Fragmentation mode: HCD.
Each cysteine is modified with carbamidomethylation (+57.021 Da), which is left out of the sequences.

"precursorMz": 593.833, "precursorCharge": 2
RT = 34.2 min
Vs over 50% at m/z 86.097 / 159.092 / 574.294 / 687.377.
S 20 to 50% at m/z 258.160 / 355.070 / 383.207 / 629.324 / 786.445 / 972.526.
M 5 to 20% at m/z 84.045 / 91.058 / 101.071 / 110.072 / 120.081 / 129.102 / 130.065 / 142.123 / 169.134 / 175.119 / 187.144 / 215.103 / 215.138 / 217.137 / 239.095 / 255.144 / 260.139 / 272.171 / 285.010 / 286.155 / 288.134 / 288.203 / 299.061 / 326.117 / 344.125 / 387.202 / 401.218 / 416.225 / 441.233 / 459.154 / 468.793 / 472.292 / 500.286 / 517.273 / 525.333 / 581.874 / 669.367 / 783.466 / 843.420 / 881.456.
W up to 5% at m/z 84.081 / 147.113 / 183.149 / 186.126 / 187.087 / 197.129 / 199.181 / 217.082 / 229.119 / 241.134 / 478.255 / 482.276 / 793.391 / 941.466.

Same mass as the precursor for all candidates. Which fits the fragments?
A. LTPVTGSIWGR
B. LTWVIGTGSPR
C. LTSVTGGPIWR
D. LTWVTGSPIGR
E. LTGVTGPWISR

B

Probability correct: 0.99
Labelled peaks:
175.12  y1
272.17  y2
416.23  y4
517.27  y5
574.29  y6
687.38  y7
786.45  y8
972.53  y9
215.14  b2
401.22  b3
500.29  b4
255.14  y2-NH3
669.37  y7-H2O
478.26  y9-NH3++
197.13  b2-H2O
383.21  b3-H2O
482.28  b4-H2O
187.14  a2
472.29  a4
258.16  int. WV-CO
260.14  int. TW-CO
286.16  int. WV
288.13  int. TW
387.20  int. TWV
86.10  immonium L/I
159.09  immonium W